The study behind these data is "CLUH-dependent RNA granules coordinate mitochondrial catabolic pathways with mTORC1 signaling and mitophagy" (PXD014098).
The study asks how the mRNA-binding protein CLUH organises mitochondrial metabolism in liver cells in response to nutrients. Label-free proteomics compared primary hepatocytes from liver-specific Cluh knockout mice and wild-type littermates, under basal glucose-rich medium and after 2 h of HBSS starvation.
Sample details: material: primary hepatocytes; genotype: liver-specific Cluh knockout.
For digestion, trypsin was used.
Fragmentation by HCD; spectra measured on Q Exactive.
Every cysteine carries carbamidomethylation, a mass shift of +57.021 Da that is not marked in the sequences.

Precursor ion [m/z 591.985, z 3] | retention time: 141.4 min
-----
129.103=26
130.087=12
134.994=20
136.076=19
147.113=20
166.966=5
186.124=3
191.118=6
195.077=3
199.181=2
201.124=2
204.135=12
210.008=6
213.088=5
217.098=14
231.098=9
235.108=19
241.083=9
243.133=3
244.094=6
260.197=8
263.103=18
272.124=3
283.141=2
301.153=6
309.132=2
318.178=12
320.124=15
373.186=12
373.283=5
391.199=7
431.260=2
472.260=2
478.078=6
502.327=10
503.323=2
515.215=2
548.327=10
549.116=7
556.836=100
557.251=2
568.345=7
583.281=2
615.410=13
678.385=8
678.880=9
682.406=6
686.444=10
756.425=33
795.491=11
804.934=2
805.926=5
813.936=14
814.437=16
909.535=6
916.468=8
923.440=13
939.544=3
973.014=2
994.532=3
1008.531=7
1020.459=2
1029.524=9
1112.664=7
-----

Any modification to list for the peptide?
No, none to report.

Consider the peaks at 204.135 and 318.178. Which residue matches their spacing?
Between the peaks lies a gap of 114.043, matching asparagine (N), for which the residue mass is 114.043.

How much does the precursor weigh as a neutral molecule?
1772.933 Da; that is (m/z − 1.00728) times 3.

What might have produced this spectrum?
FDGVQDPRILMAINGK (0.99)

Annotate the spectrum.
m/z 129.103: y1-H2O
m/z 130.087: y1-NH3
m/z 147.113: y1
m/z 186.124: y2-H2O
m/z 204.135: y2
m/z 213.088: int. DP
m/z 235.108: a2
m/z 244.094: int. QD
m/z 263.103: b2
m/z 272.124: int. DGV
m/z 301.153: y3-NH3
m/z 318.178: y3
m/z 320.124: b3
m/z 431.260: y4
m/z 548.327: y10-NH3++
m/z 556.836: y10++
m/z 678.385: y12++
m/z 682.406: int. PRILMA
m/z 756.425: y14++
m/z 804.934: y15-H2O++
m/z 813.936: y15++
m/z 814.437: y15++ 13C
m/z 1112.664: y10

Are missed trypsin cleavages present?
Uncut after R8; total 1.